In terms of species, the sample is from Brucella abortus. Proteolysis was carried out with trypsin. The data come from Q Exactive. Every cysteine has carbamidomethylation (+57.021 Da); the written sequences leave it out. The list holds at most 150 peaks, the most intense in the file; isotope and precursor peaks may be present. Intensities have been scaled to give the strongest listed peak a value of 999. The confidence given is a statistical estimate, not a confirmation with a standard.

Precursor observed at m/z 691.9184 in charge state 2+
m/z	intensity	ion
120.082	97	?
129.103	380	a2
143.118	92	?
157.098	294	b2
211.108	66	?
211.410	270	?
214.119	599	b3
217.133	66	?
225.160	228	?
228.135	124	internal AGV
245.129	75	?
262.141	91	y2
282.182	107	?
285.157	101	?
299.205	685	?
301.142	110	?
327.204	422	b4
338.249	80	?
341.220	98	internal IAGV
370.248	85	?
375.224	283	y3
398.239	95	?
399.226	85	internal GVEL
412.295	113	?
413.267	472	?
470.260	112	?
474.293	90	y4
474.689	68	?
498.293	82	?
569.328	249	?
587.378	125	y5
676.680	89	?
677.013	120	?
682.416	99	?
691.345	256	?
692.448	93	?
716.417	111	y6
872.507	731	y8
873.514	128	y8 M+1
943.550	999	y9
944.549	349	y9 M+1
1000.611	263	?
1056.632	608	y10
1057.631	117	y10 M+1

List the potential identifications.
GVGLIAGVELVIDK (confidence 99%)

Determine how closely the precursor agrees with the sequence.
theoretical_mz=691.9163; error=+3.0 ppm.

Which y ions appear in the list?
y2, y3, y4, y5, y6, y8, y9 and y10.

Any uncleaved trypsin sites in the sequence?
Count: 0.